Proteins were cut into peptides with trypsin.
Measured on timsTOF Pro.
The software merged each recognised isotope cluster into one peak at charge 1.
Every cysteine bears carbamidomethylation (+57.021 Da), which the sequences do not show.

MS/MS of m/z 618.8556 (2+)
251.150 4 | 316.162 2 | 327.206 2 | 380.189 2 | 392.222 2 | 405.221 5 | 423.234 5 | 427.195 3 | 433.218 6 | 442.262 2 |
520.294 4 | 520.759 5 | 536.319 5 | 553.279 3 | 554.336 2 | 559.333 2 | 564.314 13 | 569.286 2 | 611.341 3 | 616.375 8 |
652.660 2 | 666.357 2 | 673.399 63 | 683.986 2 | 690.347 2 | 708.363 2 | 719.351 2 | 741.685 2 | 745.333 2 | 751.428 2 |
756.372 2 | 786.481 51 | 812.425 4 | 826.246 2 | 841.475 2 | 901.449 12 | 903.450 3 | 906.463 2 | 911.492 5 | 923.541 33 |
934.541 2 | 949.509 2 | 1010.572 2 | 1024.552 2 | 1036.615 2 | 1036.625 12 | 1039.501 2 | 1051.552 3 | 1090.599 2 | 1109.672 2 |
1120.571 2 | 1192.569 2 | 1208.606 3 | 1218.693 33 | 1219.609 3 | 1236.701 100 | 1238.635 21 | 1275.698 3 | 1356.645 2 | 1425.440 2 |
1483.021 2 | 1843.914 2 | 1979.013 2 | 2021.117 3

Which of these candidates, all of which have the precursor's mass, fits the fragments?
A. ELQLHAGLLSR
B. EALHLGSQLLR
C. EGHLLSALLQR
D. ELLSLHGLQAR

B, namely EALHLGSQLLR.

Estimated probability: 99%
Explained peaks:
internal LH 251.150
b4-H2O 433.218
a5 536.319
y10(2+) 554.336
b5 564.314
y5 616.375
y6 673.399
b7 708.363
y7 786.481
y8 923.541
b9 949.509
y9 1036.625
p 1236.701